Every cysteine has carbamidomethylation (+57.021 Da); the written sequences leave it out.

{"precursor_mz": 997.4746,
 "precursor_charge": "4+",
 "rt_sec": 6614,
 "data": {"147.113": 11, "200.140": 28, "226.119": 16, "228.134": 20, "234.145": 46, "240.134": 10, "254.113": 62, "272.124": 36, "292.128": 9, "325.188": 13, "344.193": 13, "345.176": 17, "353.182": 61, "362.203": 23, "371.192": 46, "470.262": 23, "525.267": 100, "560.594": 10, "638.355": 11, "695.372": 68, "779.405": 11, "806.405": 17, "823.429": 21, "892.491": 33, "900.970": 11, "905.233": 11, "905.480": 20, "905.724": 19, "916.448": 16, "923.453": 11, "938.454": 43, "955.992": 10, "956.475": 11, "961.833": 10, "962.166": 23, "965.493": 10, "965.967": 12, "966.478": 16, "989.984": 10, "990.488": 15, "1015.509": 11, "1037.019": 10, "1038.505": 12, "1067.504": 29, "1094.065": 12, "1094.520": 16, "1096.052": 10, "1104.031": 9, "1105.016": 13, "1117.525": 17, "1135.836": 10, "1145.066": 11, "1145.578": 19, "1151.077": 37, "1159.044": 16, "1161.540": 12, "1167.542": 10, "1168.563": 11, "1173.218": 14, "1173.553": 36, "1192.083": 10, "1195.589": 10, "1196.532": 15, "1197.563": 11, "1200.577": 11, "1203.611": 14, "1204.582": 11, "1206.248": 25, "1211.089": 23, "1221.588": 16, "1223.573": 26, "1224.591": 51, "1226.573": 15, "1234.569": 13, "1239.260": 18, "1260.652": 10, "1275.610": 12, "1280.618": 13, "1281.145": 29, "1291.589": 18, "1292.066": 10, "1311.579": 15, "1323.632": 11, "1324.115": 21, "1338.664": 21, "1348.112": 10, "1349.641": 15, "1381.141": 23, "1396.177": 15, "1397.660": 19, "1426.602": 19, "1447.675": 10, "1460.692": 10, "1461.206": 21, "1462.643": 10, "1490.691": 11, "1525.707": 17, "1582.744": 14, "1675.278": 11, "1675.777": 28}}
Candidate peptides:
1. [+42.0106]-AGTVVLDDVELREAQRDYLDFLDDEEDQGIYQSK - 99%
Theoretical neutral mass: 3985.8705 Da
Mass error: -0.3 ppm
Explained intensity: 53%
Source protein: DNA replication licensing factor MCM3 (MCM3, P25205)
Protein positions: 2-35
Organism: Homo sapiens
Order not fixed by the main ion series: A1-T3, L6-Y18, L19-D20
Peak identities: 147.113 is y1, 234.145 is y2, 254.113 is b3-H2O, 272.124 is b3, 292.128 is internal YQ, 344.193 is y3-H2O, 345.176 is y3-NH3, 353.182 is b4-H2O, 362.203 is y3, 371.192 is b4, 470.262 is b5, 525.267 is y4, 638.355 is y5, 695.372 is y6, 806.405 is y7-NH3, 823.429 is y7, 938.454 is y8, 1037.019 is b18++, 1067.504 is y9, 1151.077 is b20++, 1173.218 is y29+++, 1173.553 is y29+++ M+1, 1196.532 is y10, 1206.248 is y30+++, 1224.591 is b21++, 1239.260 is y31+++, 1281.145 is b22++, 1311.579 is y11, 1338.664 is b23++, 1396.177 is b24++, 1426.602 is y12, 1460.692 is b25++, 1461.206 is b25++ M+1, 1582.744 is b27++, 1675.278 is b29++, 1675.777 is b29++ M+1

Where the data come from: Sample source (organism): Homo sapiens. Recorded for this sample: strain: NB4; material: cells; medium: RPMI-1640; method: label-free nanoLC-MS/MS, Q Exactive, Top10 HCD. The proteins underwent trypsin digestion. Fragmented using HCD.